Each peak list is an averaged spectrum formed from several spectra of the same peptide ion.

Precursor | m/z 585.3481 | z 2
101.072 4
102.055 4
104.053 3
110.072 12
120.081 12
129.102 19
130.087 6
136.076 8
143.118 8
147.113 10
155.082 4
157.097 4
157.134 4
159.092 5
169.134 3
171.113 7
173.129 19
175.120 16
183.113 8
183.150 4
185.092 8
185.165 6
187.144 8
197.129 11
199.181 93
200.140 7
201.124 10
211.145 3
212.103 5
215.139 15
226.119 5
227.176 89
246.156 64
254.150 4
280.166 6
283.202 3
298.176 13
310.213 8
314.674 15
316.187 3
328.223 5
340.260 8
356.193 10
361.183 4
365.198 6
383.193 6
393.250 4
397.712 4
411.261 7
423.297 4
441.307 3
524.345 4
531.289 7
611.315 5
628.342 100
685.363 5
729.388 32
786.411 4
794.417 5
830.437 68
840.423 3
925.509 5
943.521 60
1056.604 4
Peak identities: y6 at 628.342, a2 at 199.181, b2 at 227.176, y8 at 830.437, y2 at 246.156, y9 at 943.521, y7 at 729.388, y1 at 175.120, internal LT at 215.139, y6++ at 314.674, internal LTT-H2O at 298.176, internal LT-H2O at 197.129, y7-H2O++ at 356.193, internal LT-CO at 187.144, internal LLT-H2O at 310.213, internal GI-CO at 143.118, b3 at 340.260, internal GI at 171.113, y5 at 531.289, y7++ at 365.198, internal PGID at 383.193, y6-NH3 at 611.315, y9-H2O at 925.509, internal LLT at 328.223, b4-H2O at 423.297, y10 at 1056.604, b5-H2O at 524.345, y3 at 361.183, internal PG at 155.082, b4 at 441.307, internal LTT at 316.187
Sequence: LLLTTPGIDAR, 0.99
Modifications: none; Formula: C52H92N14O16; Calculated monoisotopic mass: 1168.6816 Da; Explained intensity: 76%; From protein: Inducible ornithine decarboxylase (speF, P24169); Location: 496-506

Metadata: This sample is of Escherichia coli origin. The fragmentation method was HCD.